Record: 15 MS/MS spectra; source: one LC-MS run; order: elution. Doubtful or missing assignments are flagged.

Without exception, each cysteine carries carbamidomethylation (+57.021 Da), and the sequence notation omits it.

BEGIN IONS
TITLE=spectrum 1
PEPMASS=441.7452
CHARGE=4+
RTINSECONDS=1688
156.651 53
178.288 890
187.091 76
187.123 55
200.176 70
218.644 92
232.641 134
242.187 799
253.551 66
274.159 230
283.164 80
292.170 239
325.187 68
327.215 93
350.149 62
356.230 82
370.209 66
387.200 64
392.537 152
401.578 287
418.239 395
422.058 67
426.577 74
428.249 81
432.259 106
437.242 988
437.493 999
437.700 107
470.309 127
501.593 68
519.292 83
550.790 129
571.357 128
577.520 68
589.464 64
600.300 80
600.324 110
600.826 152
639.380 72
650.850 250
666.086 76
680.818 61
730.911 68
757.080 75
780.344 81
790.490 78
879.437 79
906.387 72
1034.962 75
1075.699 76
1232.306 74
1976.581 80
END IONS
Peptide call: RIGHTVEREDTPAIR[Methyl]
Probability: 40%
Fragment matches: 470.309 y4; 571.357 y5; 550.790 y9²⁺; 600.324 y10²⁺; 650.850 y11²⁺; 327.215 b3; 232.641 b4²⁺; 283.164 b5²⁺; 356.230 y3-NH3; 274.159 b5-H2O²⁺; 437.242 parent-H2O⁴⁺; 437.493 parent-H2O⁴⁺ isotope; 600.826 y10²⁺ isotope

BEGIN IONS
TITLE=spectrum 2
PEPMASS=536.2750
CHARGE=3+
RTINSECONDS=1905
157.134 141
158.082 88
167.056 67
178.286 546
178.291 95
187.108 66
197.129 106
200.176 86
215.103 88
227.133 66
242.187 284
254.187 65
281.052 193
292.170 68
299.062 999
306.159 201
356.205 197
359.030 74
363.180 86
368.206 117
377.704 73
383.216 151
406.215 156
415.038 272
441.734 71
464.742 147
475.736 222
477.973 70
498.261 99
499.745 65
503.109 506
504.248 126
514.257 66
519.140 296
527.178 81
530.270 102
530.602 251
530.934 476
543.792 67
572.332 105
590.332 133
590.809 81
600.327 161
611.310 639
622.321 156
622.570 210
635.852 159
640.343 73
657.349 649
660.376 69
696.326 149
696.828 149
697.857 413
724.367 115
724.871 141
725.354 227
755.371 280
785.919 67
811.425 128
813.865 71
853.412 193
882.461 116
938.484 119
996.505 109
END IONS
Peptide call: RAGAPFGPGANPMHGR[Methyl]
Probability: 85%
Modifications: methylation on R16 | Species: Escherichia coli
Fragment matches: 383.216 y3; 514.257 y4; 611.310 y5; 306.159 y5²⁺; 725.354 y6; 363.180 y6²⁺; 853.412 y8; 475.736 y9²⁺; 504.248 y10²⁺; 356.205 b4; 227.133 b5²⁺; 600.327 b6; 657.349 b7; 377.704 b8²⁺; 811.425 b9; 406.215 b9²⁺; 882.461 b10; 441.734 b10²⁺; 996.505 b11; 572.332 a6; 530.270 parent-H2O³⁺; 530.602 parent-NH3³⁺; 530.934 parent-NH3³⁺ isotope

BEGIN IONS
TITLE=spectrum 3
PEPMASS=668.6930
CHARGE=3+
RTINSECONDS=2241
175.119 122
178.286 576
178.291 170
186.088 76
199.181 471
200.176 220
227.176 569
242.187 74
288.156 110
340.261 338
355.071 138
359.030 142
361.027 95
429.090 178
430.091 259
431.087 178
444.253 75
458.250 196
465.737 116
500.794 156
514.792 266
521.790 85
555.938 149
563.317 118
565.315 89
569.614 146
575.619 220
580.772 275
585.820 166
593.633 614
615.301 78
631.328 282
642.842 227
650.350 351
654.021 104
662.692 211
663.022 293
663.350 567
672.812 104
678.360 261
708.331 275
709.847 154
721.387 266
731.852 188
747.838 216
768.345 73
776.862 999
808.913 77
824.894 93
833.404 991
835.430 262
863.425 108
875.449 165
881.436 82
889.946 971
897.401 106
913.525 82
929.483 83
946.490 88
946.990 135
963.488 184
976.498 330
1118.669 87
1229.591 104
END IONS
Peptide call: SGTRKE[Methyl]ELLTTQEELQK
Probability: 15%
Competing matches: SGTRKEE[Methyl]LLTTQEELQK (15%); SGTR[Methyl]KEELLTTQEELQK (5%)
Fragment matches under the best match: 875.449 y7; 976.498 y8; 458.250 b8²⁺; 514.792 b9²⁺; 565.315 b10²⁺; 808.913 b14²⁺; 929.483 b16²⁺; 662.692 parent-H2O³⁺; 663.022 parent-NH3³⁺

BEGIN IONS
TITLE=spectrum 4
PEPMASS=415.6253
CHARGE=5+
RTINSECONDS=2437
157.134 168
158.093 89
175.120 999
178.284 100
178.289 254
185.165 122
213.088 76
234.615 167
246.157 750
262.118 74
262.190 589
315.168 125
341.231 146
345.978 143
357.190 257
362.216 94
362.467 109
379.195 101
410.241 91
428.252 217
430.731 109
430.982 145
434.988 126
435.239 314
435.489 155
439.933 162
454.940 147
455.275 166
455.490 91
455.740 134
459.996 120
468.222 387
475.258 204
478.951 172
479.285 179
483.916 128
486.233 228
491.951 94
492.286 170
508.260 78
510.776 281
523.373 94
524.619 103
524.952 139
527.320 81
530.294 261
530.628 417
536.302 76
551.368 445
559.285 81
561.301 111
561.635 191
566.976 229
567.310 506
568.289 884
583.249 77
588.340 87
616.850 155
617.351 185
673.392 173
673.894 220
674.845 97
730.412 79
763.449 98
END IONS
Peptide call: ALRPLPDKFHGLQDQ[Ammonia-loss]EAR
Probability: 75%
Fragment matches: 175.120 y1; 246.157 y2; 486.233 y4; 341.231 b3; 551.368 b5; 763.449 b7; 588.340 b10²⁺; 616.850 b11²⁺; 673.392 b12²⁺; 491.951 b13³⁺; 530.294 b14³⁺; 158.093 y1-NH3; 357.190 y3-H2O; 468.222 y4-H2O; 234.615 y4-H2O²⁺; 583.249 y5-H2O; 157.134 a2; 523.373 a5; 530.628 b14³⁺ isotope; 617.351 b11²⁺ isotope; 673.894 b12²⁺ isotope

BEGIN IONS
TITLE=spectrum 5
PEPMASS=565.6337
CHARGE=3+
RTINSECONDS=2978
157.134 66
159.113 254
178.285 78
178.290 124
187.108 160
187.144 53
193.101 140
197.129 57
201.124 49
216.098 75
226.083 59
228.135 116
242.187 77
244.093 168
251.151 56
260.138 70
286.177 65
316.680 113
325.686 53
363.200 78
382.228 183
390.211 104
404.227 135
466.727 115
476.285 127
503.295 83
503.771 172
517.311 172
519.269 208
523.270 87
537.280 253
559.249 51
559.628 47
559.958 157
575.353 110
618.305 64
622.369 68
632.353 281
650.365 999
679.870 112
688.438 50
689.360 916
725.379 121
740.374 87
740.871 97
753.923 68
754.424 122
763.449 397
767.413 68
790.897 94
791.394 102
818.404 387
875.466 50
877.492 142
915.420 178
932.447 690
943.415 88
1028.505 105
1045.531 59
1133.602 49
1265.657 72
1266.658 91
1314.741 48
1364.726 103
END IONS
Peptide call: HLNATIINEGD[Methyl]INTR
Probability: 45%
Competing matches: HLNATIINEGDINTR[Methyl] (40%)
Species: Escherichia coli
Fragment matches under the best match: 390.211 y3; 503.295 y4; 689.360 y6; 818.404 y7; 932.447 y8; 466.727 y8²⁺; 1045.531 y9; 523.270 y9²⁺; 251.151 b2; 537.280 b5; 650.365 b6; 325.686 b6²⁺; 763.449 b7; 382.228 b7²⁺; 877.492 b8; 503.771 b9²⁺; 915.420 y8-NH3; 1028.505 y9-NH3; 519.269 b5-H2O; 260.138 b5-H2O²⁺; 632.353 b6-H2O; 316.680 b6-H2O²⁺; 622.369 a6; 559.628 parent-H2O³⁺; 559.958 parent-NH3³⁺; 216.098 NT internal; 226.083 NE-H2O internal; 228.135 LN internal; 244.093 NE internal; 286.177 ATI internal

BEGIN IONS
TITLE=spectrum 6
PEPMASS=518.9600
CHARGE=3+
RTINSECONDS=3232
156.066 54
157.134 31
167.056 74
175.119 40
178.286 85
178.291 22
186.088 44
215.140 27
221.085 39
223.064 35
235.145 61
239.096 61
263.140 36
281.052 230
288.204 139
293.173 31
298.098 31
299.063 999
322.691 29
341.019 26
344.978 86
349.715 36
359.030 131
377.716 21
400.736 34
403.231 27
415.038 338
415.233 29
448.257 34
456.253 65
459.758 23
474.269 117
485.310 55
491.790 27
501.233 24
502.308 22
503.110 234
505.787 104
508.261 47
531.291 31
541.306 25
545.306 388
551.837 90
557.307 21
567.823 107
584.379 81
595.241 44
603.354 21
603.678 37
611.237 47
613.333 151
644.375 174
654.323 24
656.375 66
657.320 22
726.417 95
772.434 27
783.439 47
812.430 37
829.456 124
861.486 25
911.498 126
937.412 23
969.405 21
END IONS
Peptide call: unknown

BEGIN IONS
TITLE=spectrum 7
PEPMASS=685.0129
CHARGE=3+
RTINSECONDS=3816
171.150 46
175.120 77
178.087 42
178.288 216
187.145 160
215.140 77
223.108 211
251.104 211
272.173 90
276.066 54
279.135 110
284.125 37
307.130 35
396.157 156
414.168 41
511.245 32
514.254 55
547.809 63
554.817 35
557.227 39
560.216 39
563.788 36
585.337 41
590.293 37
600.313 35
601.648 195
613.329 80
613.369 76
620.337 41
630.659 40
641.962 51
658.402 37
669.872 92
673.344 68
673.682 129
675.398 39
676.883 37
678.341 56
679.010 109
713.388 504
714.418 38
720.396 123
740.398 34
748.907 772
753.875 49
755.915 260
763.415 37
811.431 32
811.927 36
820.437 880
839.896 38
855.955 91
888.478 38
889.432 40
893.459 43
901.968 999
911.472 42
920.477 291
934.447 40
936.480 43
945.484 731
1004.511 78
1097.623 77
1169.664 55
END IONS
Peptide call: YSYE[Methyl]ASLMALHDRDVIR
Probability: 90%
Modifications: methylation on E4 | Species: Escherichia coli
Fragment matches: 175.120 y1; 658.402 y5; 547.809 y9²⁺; 613.329 y10²⁺; 669.872 y11²⁺; 713.388 y12²⁺; 748.907 y13²⁺; 820.437 y14²⁺; 901.968 y15²⁺; 601.648 y15³⁺; 945.484 y16²⁺; 630.659 y16³⁺; 251.104 b2; 414.168 b3; 557.227 b4; 893.459 y7-NH3; 740.398 y13-NH3²⁺; 811.431 y14-H2O²⁺; 811.927 y14-NH3²⁺; 936.480 y16-H2O²⁺; 396.157 b3-H2O; 223.108 a2; 679.010 parent-H2O³⁺; 279.135 YE[Methyl]-CO internal; 307.130 YE[Methyl] internal

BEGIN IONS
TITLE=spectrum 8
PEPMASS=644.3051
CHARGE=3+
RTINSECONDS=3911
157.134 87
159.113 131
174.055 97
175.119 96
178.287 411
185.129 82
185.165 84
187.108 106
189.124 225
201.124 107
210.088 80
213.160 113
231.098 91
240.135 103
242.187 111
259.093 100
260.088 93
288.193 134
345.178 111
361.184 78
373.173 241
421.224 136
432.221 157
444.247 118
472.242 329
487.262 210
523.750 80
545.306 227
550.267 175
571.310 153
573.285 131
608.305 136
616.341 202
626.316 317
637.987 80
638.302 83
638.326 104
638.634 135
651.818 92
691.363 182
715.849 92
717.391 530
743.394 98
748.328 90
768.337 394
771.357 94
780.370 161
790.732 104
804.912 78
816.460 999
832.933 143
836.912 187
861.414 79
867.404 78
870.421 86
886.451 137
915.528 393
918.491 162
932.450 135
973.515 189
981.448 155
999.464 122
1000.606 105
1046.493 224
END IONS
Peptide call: EELEQHLANVW[Dioxidation]EVM[Oxidation]R
Probability: 90%
Modifications: dioxidation on W11 and oxidation on M14 | Species: Escherichia coli
Fragment matches: 175.119 y1; 421.224 y3; 550.267 y4; 768.337 y5; 867.404 y6; 981.448 y7; 651.818 y10²⁺; 715.849 y11²⁺; 780.370 y12²⁺; 836.912 y13²⁺; 259.093 b2; 771.357 y12-H2O²⁺; 804.912 y13-CH4SO²⁺; 748.328 b6-H2O; 861.414 b7-H2O; 932.450 b8-H2O; 1046.493 b9-H2O; 523.750 b9-H2O²⁺; 573.285 b10-H2O²⁺; 231.098 a2; 638.302 parent-H2O³⁺; 638.634 parent-NH3³⁺

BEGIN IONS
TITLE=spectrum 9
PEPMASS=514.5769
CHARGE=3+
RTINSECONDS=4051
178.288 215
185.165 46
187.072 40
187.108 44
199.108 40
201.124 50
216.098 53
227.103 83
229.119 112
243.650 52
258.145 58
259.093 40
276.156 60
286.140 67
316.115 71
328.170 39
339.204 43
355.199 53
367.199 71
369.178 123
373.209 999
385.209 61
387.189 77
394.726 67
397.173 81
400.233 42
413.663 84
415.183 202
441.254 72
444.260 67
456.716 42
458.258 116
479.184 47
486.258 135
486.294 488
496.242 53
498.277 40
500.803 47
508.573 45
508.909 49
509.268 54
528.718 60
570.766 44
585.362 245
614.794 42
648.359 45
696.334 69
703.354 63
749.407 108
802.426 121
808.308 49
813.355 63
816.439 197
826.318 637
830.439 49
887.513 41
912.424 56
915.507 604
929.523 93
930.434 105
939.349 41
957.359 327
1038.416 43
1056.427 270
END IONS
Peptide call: SGASVGIDDMVIPEK with an aluminium ion in place of three protons (+23.958 Da); the site is not settled
Probability: 90%
Species: Escherichia coli
Fragment matches: 276.156 y2; 373.209 y3; 187.108 y3²⁺; 486.294 y4; 243.650 y4²⁺; 585.362 y5; 570.766 y10²⁺; 216.098 b3; 826.318 b9; 957.359 b10; 1056.427 b11; 258.145 y2-H2O; 355.199 y3-H2O; 808.308 b9-H2O; 939.349 b10-H2O; 1038.416 b11-H2O; 508.573 parent-H2O³⁺; 199.108 PE-CO internal; 227.103 PE internal; 441.254 MVIP internal; 508.909 parent-H2O³⁺ isotope

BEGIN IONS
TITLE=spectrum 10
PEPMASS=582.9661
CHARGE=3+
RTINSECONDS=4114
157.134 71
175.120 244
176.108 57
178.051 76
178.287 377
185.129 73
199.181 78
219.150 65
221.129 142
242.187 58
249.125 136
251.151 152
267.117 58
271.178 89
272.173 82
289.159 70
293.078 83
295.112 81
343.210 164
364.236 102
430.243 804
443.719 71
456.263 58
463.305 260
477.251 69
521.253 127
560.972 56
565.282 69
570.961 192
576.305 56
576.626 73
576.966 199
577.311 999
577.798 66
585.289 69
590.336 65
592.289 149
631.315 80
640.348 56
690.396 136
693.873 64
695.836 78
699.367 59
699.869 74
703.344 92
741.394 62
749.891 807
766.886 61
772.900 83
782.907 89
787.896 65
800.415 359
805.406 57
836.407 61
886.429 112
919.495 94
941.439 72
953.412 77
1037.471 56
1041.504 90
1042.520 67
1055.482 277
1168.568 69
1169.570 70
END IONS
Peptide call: no reliable match

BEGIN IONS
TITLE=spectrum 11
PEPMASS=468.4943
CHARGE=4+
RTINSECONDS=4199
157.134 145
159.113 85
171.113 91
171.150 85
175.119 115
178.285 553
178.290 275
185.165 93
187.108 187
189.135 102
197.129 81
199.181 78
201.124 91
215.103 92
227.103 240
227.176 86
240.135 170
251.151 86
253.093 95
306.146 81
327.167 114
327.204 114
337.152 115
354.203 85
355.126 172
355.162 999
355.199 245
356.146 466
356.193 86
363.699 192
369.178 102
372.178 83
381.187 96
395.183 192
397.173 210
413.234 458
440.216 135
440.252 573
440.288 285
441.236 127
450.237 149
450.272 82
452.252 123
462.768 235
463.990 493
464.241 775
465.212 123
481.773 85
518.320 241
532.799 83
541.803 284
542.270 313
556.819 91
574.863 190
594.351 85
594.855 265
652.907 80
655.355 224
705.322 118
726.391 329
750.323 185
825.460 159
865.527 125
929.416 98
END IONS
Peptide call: unassigned

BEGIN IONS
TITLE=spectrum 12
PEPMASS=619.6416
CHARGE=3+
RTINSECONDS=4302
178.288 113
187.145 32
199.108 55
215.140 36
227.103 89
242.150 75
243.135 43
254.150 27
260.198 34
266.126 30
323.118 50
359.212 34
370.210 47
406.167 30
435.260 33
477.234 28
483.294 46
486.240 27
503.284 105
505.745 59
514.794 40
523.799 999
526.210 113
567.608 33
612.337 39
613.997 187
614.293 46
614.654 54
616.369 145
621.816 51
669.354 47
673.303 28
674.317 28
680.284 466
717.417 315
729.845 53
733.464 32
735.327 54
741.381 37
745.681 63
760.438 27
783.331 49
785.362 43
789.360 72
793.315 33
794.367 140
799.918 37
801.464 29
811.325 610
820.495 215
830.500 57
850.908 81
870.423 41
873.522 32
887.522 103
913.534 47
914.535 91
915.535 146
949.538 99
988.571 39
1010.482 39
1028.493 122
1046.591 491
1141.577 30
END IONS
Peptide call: HQMEPGMPESFNVLLK
Probability: 99%
Modifications: none | Species: Escherichia coli
Fragment matches: 260.198 y2; 187.145 y3²⁺; 733.464 y6; 820.495 y7; 949.538 y8; 1046.591 y9; 523.799 y9²⁺; 266.126 b2; 526.210 b4; 680.284 b6; 811.325 b7; 406.167 b7²⁺; 514.794 y9-H2O²⁺; 793.315 b7-H2O; 783.331 a7; 199.108 EP-CO internal; 227.103 EP internal; 674.317 PESFNV internal

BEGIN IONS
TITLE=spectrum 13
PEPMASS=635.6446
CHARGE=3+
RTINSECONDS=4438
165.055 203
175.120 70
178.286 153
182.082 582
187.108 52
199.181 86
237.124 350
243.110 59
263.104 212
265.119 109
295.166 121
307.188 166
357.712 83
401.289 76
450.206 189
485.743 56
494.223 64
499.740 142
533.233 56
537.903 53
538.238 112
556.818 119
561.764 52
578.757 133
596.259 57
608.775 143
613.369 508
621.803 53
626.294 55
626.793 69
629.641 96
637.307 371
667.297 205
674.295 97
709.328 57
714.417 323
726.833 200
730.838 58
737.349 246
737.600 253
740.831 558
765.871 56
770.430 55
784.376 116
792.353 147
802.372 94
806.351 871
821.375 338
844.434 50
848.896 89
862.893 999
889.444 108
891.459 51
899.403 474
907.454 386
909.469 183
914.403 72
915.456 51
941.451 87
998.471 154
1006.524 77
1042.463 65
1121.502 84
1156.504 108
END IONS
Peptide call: THNQGVFDEYTPDILR
Probability: 75%
Fragment matches: 175.120 y1; 401.289 y3; 613.369 y5; 307.188 y5²⁺; 714.417 y6; 357.712 y6²⁺; 1006.524 y8; 538.238 b5; 637.307 b6; 784.376 b7; 899.403 b8; 450.206 b8²⁺; 596.259 b10²⁺; 626.294 y10-NH3²⁺; 629.641 parent-H2O³⁺; 626.793 y10-NH3²⁺ isotope

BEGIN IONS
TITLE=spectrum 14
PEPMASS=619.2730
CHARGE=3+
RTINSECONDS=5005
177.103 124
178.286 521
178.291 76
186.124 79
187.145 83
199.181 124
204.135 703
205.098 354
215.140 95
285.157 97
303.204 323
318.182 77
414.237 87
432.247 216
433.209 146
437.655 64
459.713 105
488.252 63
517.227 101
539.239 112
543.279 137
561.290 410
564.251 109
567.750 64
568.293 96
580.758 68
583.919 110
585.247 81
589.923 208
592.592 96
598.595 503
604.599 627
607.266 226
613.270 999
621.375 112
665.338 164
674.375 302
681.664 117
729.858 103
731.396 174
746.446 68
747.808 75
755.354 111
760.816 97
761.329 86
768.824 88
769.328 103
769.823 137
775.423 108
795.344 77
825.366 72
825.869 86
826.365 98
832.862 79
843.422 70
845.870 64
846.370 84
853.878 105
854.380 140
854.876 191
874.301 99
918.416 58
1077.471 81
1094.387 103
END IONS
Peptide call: FGIDMNTDYTLEEVGK + an aluminium ion in place of three protons (+23.958 Da) (site open)
Probability: 90%
Species: Escherichia coli
Fragment matches: 204.135 y2; 303.204 y3; 432.247 y4; 561.290 y5; 674.375 y6; 775.423 y7; 1077.471 y9; 539.239 y9²⁺; 769.823 y13²⁺; 826.365 y14²⁺; 854.876 y15²⁺; 205.098 b2; 318.182 b3; 433.209 b4; 564.251 b5; 186.124 y2-H2O; 414.237 y4-H2O; 543.279 y5-H2O; 580.758 y10-H2O²⁺; 760.816 y13-H2O²⁺; 845.870 y15-H2O²⁺; 761.329 b7-H2O; 177.103 a2; 613.270 parent-H2O³⁺; 187.145 TL-CO internal; 215.140 TL internal; 846.370 y15-H2O²⁺ isotope

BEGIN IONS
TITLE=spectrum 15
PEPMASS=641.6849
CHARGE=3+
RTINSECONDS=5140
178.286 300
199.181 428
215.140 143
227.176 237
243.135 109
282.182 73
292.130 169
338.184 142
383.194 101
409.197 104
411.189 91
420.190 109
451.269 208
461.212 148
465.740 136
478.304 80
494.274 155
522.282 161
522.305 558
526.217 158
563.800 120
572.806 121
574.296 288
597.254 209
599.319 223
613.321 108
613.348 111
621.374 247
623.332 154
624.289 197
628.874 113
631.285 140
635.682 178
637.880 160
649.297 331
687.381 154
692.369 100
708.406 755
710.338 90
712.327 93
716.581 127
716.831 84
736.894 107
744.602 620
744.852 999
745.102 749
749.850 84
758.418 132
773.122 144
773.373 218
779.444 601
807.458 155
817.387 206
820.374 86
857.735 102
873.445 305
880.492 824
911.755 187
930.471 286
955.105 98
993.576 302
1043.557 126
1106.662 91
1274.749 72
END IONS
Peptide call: TW[Trp->Kynurenin]QTQPALLTASVALYR
Probability: 90%
Modifications: oxidation to kynurenine on W2 | Species: Escherichia coli
Fragment matches: 338.184 y2; 451.269 y3; 522.305 y4; 621.374 y5; 708.406 y6; 779.444 y7; 880.492 y8; 993.576 y9; 1106.662 y10; 1274.749 y12; 637.880 y12²⁺; 292.130 b2; 420.190 b3; 649.297 b5; 817.387 b7; 930.471 b8; 1043.557 b9; 628.874 y12-H2O²⁺; 807.458 y15-H2O²⁺; 631.285 b5-H2O; 635.682 parent-H2O³⁺; 199.181 LL-CO internal; 215.140 LT internal; 227.176 LL internal; 282.182 PAL internal

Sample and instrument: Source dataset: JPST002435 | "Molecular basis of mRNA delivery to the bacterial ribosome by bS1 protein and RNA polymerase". The origin of the sample is Escherichia coli. Enzymatic digestion was performed using trypsin. Fragmentation: HCD; instrument: Orbitrap Fusion Lumos.